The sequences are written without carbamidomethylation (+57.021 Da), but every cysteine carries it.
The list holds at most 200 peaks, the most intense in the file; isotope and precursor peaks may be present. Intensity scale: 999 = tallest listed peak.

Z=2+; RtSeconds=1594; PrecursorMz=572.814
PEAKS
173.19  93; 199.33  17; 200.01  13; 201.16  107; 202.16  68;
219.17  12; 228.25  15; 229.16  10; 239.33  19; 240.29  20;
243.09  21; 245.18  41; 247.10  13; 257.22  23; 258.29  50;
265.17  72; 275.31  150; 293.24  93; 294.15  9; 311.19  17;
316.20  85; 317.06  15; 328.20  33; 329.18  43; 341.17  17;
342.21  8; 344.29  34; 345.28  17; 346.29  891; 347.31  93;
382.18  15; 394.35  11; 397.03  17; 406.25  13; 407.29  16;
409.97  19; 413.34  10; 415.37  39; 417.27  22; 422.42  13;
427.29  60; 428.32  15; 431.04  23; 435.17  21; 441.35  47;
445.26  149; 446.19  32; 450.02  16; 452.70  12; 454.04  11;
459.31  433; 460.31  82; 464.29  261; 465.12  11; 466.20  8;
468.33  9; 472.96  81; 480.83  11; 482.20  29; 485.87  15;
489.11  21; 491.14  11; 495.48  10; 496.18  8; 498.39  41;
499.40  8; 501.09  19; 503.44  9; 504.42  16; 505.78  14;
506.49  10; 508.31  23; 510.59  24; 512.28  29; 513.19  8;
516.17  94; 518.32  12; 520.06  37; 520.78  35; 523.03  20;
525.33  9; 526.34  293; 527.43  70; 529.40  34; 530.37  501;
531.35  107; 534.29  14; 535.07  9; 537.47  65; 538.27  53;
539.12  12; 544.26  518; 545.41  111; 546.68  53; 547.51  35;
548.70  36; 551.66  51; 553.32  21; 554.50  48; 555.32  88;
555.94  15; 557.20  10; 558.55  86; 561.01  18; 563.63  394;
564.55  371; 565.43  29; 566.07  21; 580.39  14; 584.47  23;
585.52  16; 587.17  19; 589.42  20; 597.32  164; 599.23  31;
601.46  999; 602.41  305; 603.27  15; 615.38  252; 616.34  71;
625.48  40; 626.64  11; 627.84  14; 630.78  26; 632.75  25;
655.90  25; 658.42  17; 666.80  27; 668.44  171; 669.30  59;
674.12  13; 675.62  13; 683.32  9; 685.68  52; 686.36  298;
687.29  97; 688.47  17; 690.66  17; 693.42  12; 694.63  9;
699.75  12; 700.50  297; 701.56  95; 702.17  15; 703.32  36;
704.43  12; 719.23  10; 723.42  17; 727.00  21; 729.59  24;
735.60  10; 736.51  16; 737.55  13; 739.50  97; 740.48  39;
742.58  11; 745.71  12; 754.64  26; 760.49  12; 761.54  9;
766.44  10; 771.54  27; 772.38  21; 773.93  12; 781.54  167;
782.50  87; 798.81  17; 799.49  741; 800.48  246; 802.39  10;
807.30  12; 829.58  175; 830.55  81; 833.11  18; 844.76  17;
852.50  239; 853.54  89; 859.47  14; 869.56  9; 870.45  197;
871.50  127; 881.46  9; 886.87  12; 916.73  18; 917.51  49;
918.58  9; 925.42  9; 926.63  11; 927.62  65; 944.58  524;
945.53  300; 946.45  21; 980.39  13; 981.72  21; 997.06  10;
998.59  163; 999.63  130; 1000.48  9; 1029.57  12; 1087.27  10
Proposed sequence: SLDEVAAIAQK
P(correct): 99%
Mods: none; Chemical formula: C49H85N13O18; Matched intensity: 73%; Backbone bonds with an ion: 10 of 10; Precursor neutral mass: 1143.613 Da; Order not fixed by the main ion series: none
Fragment matches:
- a2, 173.19
- b2, 201.16
- y2-18, 257.22
- y2-17, 258.29
- y2, 275.31
- b3, 316.20
- y3, 346.29
- a4, 417.27
- b4-18, 427.29
- b4-18 isotope, 428.32
- y4-18, 441.35
- b4, 445.26
- b4 isotope, 446.19
- y4, 459.31
- y4 isotope, 460.31
- y9^2, 472.96
- b5-18, 526.34
- b5-18 isotope, 527.43
- y10^2, 529.40
- y5, 530.37
- y5 isotope, 531.35
- b5, 544.26
- b5 isotope, 545.41
- precursor-18^2, 563.63
- y6-17, 584.47
- b6-18, 597.32
- y6, 601.46
- y6 isotope, 602.41
- b6, 615.38
- b6 isotope, 616.34
- b7-18, 668.44
- b7-18 isotope, 669.30
- b7, 686.36
- b7 isotope, 687.29
- y7, 700.50
- y7 isotope, 701.56
- a8, 771.54
- b8-18, 781.54
- b8-18 isotope, 782.50
- b8, 799.49
- b8 isotope, 800.48
- y8, 829.58
- y8 isotope, 830.55
- b9-18, 852.50
- b9-18 isotope, 853.54
- b9, 870.45
- b9 isotope, 871.50
- y9-17, 927.62
- y9, 944.58
- y9 isotope, 945.53
- b10, 998.59
- b10 isotope, 999.63

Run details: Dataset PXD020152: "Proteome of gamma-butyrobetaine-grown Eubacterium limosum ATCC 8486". Organism: Eubacterium limosum. Experimental condition: strain: ATCC 8486; genome: CP019962.1; material: cells; treatment: gamma-butyrobetaine as growth substrate; dose: 50 mM; medium: defined anaerobic low salt medium. Digest: trypsin. The mass spectrometer was Orbitrap Fusion. Expect fragment mass errors of up to 0.5 m/z.